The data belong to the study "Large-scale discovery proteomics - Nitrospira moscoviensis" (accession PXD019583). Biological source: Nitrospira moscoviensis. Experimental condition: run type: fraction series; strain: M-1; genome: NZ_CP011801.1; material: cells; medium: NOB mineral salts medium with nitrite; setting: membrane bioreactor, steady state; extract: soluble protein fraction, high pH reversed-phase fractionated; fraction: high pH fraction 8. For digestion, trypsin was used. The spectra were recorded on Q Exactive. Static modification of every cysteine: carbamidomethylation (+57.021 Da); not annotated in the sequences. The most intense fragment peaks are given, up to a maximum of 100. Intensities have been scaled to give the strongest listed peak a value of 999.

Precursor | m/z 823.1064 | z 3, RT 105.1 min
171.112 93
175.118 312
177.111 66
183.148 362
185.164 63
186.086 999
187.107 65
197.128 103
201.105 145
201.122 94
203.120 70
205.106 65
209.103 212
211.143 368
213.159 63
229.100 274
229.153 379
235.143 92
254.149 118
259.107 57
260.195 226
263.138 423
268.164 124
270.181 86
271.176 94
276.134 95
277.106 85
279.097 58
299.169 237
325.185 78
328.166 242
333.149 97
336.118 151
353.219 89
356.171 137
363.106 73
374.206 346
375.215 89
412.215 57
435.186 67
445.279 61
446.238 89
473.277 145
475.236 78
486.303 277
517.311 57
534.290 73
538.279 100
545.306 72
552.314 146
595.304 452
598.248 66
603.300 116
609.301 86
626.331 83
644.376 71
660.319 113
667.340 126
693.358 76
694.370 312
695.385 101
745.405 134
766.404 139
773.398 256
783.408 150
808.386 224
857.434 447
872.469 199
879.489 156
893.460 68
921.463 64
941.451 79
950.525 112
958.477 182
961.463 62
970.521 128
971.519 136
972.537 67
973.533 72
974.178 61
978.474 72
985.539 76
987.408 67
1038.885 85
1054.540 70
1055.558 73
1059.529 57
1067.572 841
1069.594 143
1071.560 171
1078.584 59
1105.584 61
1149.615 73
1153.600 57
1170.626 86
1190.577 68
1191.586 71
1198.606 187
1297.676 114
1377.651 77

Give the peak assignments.
y2 (260.195), y4 (538.279), y5 (595.304), y6 (694.370), y7 (857.434), y8 (970.521), y9 (1067.572), y9++ (534.290), y10 (1198.606), y11 (1297.676), b2 (186.086), b3 (299.169), b6 (626.331), b7 (773.398), b9 (958.477), b10 (1071.560), b11 (1170.626), b6-NH3 (609.301), b9-NH3 (941.451), b10-NH3 (1054.540), b11-NH3 (1153.600), a3 (271.176), a7 (745.405), internal GLV (270.181), internal NLP (325.185), internal PMV (328.166), internal GYD (336.118), internal PLY (374.206), internal VGYD (435.186), internal FQGL (446.238), internal PLYV (473.277), internal PMVF (475.236), internal PLYVGY (693.358), y8 isotope (971.519)

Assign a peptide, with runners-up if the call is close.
{"ANLPMVFQGLVVMPLYVGYDLK": "99%"}

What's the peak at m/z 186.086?
m/z 186.086 is identified as b2, representing the first 2 residues (AN), charge 1+.

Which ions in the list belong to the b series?
b2, b3, b6, b7, b9, b10 and b11.